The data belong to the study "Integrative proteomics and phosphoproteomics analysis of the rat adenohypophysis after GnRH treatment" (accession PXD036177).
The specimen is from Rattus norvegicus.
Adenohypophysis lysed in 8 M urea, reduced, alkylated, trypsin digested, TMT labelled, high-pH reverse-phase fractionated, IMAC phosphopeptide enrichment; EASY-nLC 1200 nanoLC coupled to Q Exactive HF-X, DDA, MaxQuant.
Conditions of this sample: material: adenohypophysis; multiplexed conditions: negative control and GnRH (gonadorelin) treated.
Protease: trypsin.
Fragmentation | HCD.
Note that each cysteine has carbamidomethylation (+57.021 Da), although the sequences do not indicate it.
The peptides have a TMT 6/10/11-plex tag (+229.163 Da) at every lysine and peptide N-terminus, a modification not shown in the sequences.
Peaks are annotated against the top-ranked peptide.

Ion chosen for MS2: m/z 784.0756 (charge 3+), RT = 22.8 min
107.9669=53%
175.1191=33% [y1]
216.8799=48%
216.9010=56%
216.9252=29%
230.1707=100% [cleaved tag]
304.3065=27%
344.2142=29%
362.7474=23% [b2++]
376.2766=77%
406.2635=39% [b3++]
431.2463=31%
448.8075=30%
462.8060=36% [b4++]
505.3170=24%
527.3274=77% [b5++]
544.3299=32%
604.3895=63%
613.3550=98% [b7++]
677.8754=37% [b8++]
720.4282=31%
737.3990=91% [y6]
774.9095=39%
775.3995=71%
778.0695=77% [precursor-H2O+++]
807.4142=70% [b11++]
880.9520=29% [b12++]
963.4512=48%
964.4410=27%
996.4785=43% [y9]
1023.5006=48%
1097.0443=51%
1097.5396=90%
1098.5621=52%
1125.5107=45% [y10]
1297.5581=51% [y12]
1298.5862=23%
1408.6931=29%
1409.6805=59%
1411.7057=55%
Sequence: KHSLEGDEGSDFVTNTR (0.99)
Modified residues: only the fixed ones | Molecular formula: C94[13C]8H162N26[15N]2O35 | Matched intensity: 43% | Cleavages seen: 9 of 16 | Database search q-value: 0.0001 | Measured neutral mass: 2349.205 Da | Residues the ladder does not order: K1-H2, G6-D7, G9-D11, V13-T16